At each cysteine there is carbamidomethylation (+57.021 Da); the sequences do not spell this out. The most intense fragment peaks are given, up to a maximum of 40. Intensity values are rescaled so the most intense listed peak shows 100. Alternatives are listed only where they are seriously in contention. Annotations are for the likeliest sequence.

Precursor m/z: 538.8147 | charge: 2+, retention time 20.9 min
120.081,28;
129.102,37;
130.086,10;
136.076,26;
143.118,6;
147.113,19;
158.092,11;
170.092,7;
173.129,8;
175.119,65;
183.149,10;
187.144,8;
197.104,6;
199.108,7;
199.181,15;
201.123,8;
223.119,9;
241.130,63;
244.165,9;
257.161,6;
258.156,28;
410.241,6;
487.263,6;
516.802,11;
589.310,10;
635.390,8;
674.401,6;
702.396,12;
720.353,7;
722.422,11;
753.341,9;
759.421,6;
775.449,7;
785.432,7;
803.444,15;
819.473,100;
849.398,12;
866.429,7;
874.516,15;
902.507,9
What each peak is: 175.119 y1 +R, 635.390 y5, 722.422 y6 +S, 819.473 y7 +P, 410.241 y7²⁺, 258.156 b2 +TR, 589.310 b5 +PSF, 702.396 b6 +I, 803.444 b7 +T, 902.507 b8 +V, 158.092 y1-NH3, 257.161 y2-NH3, 241.130 b2-NH3, 785.432 b7-H2O, 674.401 a6, 775.449 a7, 874.516 a8, 173.129 int. TV-CO, 201.123 int. TV, 120.081 imm(F)
First choice: TRPSFITVR
Confidence: 99%
Other contenders: n/a
Elemental formula: C48H81N15O13
Calculated mass: 1075.6138 Da
Intensity explained: 65%
Cleavages seen: 7 of 8
Measured neutral mass: 1075.615 Da

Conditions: The peptides result from digestion with trypsin. The measurements used Q Exactive HF as the mass spectrometer and HCD for fragmentation.